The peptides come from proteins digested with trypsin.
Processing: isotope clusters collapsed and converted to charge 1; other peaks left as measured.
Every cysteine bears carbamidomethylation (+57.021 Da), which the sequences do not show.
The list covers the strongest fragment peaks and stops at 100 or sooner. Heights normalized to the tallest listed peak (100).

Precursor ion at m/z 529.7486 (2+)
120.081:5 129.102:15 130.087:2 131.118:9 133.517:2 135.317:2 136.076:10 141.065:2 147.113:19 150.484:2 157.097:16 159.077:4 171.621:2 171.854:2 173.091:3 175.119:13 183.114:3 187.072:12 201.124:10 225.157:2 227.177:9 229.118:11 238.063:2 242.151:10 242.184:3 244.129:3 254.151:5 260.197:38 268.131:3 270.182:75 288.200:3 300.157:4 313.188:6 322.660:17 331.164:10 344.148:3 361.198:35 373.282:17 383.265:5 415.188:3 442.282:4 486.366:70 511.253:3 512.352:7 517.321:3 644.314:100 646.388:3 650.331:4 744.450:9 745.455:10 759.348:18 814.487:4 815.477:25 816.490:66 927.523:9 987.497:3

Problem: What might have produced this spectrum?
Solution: ADLDPADWR, 95%

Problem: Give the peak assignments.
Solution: y1 = 175.119, y2 = 361.198, y5 = 644.314, y5(2+) = 322.660, y6 = 759.348, b2 = 187.072, b3 = 300.157, b4 = 415.188, a2 = 159.077, int DLD = 344.148

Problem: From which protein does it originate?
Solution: E3 ubiquitin-protein ligase (LOC118264071, A0A9R0E9Q2, Spodoptera frugiperda), residues 692 to 700 (not unique: other genes encoding it, 2).

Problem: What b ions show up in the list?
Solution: b2, b3 and b4.

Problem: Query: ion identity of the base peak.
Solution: Ion: y5. m/z: 644.314. Corresponds to the last 5 residues (PADWR), charge 1+.

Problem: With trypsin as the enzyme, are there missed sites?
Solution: None.